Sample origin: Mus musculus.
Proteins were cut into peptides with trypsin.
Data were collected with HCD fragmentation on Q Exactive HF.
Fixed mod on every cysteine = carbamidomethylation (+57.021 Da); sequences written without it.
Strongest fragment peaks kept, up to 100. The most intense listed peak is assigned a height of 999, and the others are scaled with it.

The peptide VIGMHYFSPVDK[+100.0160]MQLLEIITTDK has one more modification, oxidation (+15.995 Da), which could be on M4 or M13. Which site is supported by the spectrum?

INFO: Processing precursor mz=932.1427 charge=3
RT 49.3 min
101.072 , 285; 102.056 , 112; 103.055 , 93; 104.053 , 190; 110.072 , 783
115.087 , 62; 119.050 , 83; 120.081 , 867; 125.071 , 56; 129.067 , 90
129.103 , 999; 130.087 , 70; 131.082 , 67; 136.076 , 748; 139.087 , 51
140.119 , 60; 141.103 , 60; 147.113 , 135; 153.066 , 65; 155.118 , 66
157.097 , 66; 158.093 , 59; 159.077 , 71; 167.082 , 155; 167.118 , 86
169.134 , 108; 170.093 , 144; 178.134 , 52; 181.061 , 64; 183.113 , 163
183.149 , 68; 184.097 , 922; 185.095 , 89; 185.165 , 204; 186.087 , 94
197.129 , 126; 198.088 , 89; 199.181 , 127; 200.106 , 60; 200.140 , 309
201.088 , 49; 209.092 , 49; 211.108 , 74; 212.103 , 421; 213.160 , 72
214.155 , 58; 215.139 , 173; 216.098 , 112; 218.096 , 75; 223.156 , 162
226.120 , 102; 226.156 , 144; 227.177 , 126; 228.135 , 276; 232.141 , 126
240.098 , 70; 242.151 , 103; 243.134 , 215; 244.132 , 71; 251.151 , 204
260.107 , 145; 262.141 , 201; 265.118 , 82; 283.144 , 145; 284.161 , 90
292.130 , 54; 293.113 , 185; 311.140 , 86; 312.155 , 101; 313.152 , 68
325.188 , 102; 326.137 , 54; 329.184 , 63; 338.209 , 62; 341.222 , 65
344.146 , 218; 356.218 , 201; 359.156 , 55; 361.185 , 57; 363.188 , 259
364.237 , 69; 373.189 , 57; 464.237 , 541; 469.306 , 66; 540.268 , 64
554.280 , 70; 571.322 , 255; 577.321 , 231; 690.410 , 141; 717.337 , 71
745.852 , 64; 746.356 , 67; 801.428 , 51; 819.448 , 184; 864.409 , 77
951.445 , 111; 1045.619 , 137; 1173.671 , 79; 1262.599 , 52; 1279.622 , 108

Take b6 at 717.337, b7 at 864.409 and b8 at 951.445: this evidence fits M4 and not M13. Site: M4. Peptide: VIGM[+15.9949]HYFSPVDK[+100.0160]MQLLEIITTDK.

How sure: confident, 99%
Peaks accounted for: 101.072: imm(Q); 102.056: imm(E); 104.053: imm(M); 110.072: imm(H); 120.081: imm(F); 129.103: y1-H2O; 130.087: y1-NH3; 136.076: imm(Y); 147.113: y1; 185.165: a2; 213.160: b2; 244.132: y2-H2O; 262.141: y2; 284.161: SPV internal; 312.155: PVD internal; 338.209: LLE-H2O internal; 356.218: LLE internal; 363.188: y3; 373.189: MQL internal; 464.237: y4; 469.306: LLEI internal; 540.268: PVDK[+100.0160] internal; 554.280: b5; 577.321: y5; 690.410: y6; 717.337: b6; 745.852: b12++; 746.356: b12++ 13C; 801.428: y7-H2O; 819.448: y7; 864.409: b7; 951.445: b8; 1045.619: y9; 1173.671: y10; 1262.599: b11